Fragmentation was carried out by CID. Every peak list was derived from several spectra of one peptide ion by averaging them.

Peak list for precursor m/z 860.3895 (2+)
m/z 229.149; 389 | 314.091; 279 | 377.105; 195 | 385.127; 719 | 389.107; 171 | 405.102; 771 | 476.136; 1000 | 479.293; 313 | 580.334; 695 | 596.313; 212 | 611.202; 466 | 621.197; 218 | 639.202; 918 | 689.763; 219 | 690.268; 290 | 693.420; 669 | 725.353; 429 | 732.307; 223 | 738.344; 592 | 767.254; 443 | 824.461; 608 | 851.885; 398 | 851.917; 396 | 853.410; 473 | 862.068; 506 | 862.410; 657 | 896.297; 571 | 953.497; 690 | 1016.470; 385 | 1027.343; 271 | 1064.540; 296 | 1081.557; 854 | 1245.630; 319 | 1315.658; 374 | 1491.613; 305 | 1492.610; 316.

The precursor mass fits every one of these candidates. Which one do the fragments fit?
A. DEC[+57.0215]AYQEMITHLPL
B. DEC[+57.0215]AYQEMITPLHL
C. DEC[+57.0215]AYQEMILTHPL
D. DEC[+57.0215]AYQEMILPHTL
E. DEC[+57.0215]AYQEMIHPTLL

Candidate A, DEC[+57.0215]AYQEMITHLPL. Ion types: b and y; matched: 17 for A, 14 for B, 15 for C, 13 for D and 13 for E.

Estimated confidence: high, 99%
Peak assignments: y2 at 229.149 | a3 at 377.105 | b3 at 405.102 | b4 at 476.136 | y4 at 479.293 | y5 at 580.334 | a5 at 611.202 | b5-H2O at 621.197 | b5 at 639.202 | b11++ at 689.763 | b11++ M+1 at 690.268 | y6 at 693.420 | y12++ at 738.344 | b6 at 767.254 | y7 at 824.461 | b7 at 896.297 | y8 at 953.497 | b8 at 1027.343 | y9-NH3 at 1064.540 | y9 at 1081.557 | y11 at 1315.658 | b12 at 1491.613 | b12 M+1 at 1492.610